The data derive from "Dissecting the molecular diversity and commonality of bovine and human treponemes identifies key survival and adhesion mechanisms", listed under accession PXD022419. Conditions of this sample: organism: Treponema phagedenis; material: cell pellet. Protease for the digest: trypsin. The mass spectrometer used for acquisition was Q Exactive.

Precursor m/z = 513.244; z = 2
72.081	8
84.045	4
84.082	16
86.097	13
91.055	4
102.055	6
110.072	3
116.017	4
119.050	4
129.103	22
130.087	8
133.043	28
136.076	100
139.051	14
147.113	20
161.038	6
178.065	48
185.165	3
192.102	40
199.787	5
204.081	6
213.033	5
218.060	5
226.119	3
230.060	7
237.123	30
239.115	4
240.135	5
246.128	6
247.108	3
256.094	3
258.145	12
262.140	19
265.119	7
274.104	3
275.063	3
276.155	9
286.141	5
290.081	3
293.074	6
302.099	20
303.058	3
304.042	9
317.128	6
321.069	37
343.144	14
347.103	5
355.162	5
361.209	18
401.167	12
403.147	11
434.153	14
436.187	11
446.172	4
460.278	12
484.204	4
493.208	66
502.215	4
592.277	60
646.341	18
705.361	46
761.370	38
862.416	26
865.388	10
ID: YTDGEVVDK
Match confidence: secure, 99%
Other contenders: none found
Mods: none
Calculated monoisotopic mass: 1024.4713 Da
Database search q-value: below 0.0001
Protein: Large ribosomal subunit protein uL15 (rplO, A0A0B7GXM8)
Observed mass: 1024.473 Da
Fragment ions: 72.081 imm. V; 84.045 imm. E-H2O; 84.082 imm. K-NH3; 102.055 imm. E; 129.103 y1-H2O; 130.087 y1-NH3; 136.076 imm. Y; 147.113 y1; 237.123 a2; 247.108 b2-H2O; 256.094 int. TDG-H2O; 262.140 y2; 265.119 b2; 274.104 int. TDG; 286.141 int. GEV; 302.099 int. DGE; 361.209 y3; 401.167 int. DGEV; 403.147 int. TDGE; 460.278 y4; 646.341 y6; 761.370 y7; 862.416 y8
Probably mixed in: C[+57.0215]C[+57.0215]IVGC[+57.0215]EK [z=2] - 276.155 y2; 321.069 b2; 434.153 b3; 436.187 y3; 493.208 y4; 592.277 y5; 705.361 y6; 865.388 y7